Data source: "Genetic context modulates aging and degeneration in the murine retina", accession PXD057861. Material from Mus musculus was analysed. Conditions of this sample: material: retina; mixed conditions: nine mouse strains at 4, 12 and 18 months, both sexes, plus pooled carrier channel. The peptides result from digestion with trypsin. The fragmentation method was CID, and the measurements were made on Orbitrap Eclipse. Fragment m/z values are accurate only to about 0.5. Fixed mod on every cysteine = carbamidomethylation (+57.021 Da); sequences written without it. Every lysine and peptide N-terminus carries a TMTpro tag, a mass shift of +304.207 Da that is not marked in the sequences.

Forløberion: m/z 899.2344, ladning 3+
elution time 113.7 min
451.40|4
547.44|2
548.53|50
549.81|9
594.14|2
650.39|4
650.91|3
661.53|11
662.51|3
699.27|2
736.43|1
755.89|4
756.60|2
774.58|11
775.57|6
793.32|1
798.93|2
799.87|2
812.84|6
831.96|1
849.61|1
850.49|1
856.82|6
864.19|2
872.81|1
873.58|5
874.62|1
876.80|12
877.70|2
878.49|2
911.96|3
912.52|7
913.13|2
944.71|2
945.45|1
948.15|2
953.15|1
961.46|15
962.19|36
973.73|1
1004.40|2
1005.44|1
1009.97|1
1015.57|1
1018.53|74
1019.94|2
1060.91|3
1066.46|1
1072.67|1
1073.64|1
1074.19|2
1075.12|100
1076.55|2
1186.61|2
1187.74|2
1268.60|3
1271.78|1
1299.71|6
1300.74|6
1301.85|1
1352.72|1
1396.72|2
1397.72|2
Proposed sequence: RVTIAQGGVLPNIQAVLLPK (confidence 0.98)
Mods: only the fixed ones; Monoisotopic mass: 2694.6769 Da; Mass error: +1.6 ppm; Share of listed intensity explained: 65%; Cleavages seen: 5 of 19; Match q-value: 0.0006; Cleavage: one end was not made by the enzyme; Residues whose order the peaks leave open: R1-I13, V16-L18
Assignments: 451.40 is y1; 548.53 is y2; 873.58 is y5; 944.71 is y6; 812.84 is b13(2+); 876.80 is b14(2+); 1075.12 is b18(2+); 661.53 is y3 or b3; 774.58 is y4 or b4; 961.46 is y16(2+) or b16(2+); 1018.53 is y17(2+) or b17(2+); 874.62 is y5 M+1